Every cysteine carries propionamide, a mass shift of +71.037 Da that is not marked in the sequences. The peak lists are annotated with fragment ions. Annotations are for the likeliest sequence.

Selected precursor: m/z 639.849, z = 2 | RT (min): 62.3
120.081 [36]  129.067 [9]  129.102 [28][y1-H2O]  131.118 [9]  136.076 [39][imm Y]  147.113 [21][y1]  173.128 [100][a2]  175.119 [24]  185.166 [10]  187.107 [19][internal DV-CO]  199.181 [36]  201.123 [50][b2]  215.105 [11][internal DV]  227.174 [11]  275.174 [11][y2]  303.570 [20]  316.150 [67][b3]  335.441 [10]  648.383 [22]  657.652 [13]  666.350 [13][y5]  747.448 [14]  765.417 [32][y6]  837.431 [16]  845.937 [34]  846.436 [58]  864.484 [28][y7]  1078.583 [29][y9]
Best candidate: SLDVVVDLYQK (99%)
Modifications: none; Molecular formula: C58H95N13O19; Theoretical neutral mass: 1277.6867 Da; Bond coverage: 7 of 10

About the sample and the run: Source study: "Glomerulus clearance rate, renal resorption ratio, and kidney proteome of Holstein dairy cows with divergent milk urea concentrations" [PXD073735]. Sample source (organism): Bos taurus. The digestion used trypsin. The peptides were measured on Q Exactive HF.